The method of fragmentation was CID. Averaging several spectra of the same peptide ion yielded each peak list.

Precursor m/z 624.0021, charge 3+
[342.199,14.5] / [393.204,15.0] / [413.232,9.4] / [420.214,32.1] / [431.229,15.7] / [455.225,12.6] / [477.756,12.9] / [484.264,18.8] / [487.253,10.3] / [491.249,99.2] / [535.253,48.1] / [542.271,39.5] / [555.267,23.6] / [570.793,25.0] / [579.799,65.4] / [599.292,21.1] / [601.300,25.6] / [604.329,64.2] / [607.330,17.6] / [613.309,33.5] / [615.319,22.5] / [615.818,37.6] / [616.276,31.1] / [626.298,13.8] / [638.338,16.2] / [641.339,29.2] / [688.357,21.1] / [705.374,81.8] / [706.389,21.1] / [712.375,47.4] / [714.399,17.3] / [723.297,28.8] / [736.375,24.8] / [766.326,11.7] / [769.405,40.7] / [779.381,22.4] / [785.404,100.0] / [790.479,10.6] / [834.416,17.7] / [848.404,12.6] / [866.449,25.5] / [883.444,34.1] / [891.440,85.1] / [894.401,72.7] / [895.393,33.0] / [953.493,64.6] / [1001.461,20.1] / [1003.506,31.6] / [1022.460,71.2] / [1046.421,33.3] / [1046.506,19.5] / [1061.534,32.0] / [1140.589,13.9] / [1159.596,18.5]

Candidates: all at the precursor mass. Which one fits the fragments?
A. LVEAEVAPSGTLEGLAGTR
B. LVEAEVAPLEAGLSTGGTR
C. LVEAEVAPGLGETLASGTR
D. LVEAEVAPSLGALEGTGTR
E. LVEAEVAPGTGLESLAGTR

C, which is LVEAEVAPGLGETLASGTR. b and y ion matches: 9 for A, 9 for B, 15 for C, 10 for D and 10 for E.

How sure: 0.99
Assignments:
420.214: y4
491.249: y5
604.329: y6
705.374: y7
834.416: y8
891.440: y9
1061.534: y11
579.799: y12++
615.319: y13++
342.199: b3
413.232: b4
542.271: b5
641.339: b6
712.375: b7
866.449: b9
688.357: y7-NH3
1140.589: y12-H2O
570.793: y12-H2O++
555.267: int. PGLGET
706.389: y7 iso1